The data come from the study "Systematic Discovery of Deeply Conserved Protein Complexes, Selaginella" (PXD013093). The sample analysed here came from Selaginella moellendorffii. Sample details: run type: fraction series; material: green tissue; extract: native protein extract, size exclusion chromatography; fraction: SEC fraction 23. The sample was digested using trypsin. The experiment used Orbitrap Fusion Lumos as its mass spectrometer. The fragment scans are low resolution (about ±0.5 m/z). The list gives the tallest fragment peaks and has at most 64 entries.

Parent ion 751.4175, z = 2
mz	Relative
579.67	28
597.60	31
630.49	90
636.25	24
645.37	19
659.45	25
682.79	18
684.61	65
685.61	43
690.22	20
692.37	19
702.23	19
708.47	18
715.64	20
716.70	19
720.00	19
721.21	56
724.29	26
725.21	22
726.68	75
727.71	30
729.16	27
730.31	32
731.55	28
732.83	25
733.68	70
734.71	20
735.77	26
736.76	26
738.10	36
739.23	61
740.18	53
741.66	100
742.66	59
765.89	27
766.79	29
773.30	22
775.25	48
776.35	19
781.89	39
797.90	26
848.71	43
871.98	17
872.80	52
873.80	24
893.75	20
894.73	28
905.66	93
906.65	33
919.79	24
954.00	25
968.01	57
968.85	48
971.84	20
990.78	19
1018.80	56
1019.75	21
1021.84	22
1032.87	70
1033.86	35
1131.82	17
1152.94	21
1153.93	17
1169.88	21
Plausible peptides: {"GTVLLLFQPAEEGK": "fairly high, 90%"}
Modifications: none; Elemental formula: C69H112N16O21; Calculated monoisotopic mass: 1500.8188 Da; Precursor error: +1.1 ppm; Explained intensity: 25%; Backbone bonds with an ion: 5 of 13; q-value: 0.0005; Stretches of unproven order: G1-L4, F7-Q8, P9-E11, E12-K14
Fragment matches:
mz,ion
579.67,b6-H2O
597.60,b6
630.49,y6
726.68,b7-H2O
727.71,b7-H2O iso1
872.80,b8
873.80,b8 iso1
905.66,y8
906.65,y8 iso1
1018.80,y9
1019.75,y9 iso1
1131.82,y10
1169.88,b11